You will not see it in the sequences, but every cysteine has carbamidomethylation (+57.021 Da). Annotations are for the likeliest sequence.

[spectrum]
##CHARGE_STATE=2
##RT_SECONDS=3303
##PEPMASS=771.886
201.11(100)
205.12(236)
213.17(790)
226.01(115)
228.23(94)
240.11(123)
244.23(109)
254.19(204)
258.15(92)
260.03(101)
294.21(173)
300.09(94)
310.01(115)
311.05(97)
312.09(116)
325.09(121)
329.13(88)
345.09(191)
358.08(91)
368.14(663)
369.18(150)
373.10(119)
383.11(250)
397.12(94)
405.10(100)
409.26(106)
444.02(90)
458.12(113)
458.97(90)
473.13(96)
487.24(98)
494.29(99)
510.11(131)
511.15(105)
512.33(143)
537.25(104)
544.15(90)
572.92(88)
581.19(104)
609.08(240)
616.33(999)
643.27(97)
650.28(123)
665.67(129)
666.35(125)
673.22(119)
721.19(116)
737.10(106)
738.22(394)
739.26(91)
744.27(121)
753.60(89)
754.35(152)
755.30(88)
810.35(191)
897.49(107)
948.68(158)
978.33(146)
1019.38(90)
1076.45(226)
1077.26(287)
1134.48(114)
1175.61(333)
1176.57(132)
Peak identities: y1 (205.12) | y2 (368.14) | b3 (260.03) | b4 (373.10) | b5 (510.11) | b6 (609.08) | b7 (738.22) | b10 (1019.38) | b11 (1076.45) | b12 (1175.61) | a4 (345.09) | a6 (581.19) | y2+i (369.18) | b7+i (739.26) | b12+i (1176.57)
Sequence: DGSLHVEPIAGVYW (confidence 99%)
Chemical formula: C72H103N17O21
Monoisotopic mass: 1541.7514 Da
Explained intensity: 30%
From protein: Oligopeptide-binding protein OppA (oppA, P24141)
Species: Bacillus subtilis
Termini: one end was not made by the enzyme
Stretches of unproven order: D1-S3, P8-A10

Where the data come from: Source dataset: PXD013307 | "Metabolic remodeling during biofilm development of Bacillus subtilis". Origin (species): Bacillus subtilis subsp. subtilis NCIB 3610 = ATCC 6051 = DSM 10. Recorded for this sample: strain: NCIB 3610; material: pellicle biofilm cells; time: 32 h. Peptides were generated by digestion with trypsin. Frag. method: HCD. Low-resolution MS/MS; allow 0.5 m/z on fragment masses.